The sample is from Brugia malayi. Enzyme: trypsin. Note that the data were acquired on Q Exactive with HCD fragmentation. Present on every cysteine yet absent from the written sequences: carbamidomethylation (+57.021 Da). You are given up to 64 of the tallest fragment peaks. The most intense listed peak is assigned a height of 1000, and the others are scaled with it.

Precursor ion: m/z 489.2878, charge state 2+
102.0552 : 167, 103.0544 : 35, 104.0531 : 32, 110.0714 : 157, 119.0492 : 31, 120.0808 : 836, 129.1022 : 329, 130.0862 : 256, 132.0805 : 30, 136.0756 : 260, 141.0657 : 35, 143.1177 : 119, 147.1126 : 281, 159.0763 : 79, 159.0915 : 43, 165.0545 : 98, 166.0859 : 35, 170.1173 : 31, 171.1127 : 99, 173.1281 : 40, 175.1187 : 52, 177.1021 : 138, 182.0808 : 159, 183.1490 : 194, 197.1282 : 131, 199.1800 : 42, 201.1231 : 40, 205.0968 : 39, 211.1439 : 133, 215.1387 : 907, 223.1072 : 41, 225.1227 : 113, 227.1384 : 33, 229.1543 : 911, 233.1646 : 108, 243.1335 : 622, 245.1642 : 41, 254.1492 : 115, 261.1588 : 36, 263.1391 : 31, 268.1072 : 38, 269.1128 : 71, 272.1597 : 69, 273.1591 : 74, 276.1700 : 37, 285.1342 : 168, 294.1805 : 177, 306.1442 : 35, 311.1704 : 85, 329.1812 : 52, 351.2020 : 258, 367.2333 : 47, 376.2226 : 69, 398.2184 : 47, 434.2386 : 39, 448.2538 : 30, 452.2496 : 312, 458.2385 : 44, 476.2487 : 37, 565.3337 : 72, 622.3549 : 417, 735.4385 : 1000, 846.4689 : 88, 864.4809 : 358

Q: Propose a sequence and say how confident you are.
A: IELGLTGFK 0.99

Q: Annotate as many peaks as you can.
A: 102.0552 (Imm-E), 120.0808 (Imm-F), 129.1022 (y(1)-H2O+), 130.0862 (y(1)-NH3+), 141.0657 (int. TG-H2O), 143.1177 (int. LG-CO), 147.1126 (y(1)+), 159.0763 (int. TG), 171.1127 (int. LG), 177.1021 (int. GF-CO), 205.0968 (int. GF), 215.1387 (a(2)+), 225.1227 (b(2)-H2O+), 243.1335 (b(2)+), 254.1492 (int. GLT-H2O), 272.1597 (int. GLT), 276.1700 (y(2)-H2O+), 294.1805 (y(2)+), 306.1442 (int. TGF), 329.1812 (int. GLTG), 351.2020 (y(3)+), 434.2386 (y(4)-H2O+), 452.2496 (y(4)+), 565.3337 (y(5)+), 622.3549 (y(6)+), 735.4385 (y(7)+), 846.4689 (y(8)-H2O+), 864.4809 (y(8)+)

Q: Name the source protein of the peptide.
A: Phosphoglucomutase/phosphomannomutase, C-terminal domain containing protein (A0A5S6PTA1), residues 377 to 385; the same sequence is also encoded elsewhere (other genes: 2).

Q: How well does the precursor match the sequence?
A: theoretical_mz=489.2869; error=+1.8 ppm.

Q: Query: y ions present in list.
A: y1, y2, y3, y4, y5, y6, y7 and y8.

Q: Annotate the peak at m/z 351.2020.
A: You are looking at y(3)+ at m/z 351.2020, which corresponds to the last 3 residues (GFK), charge 1+.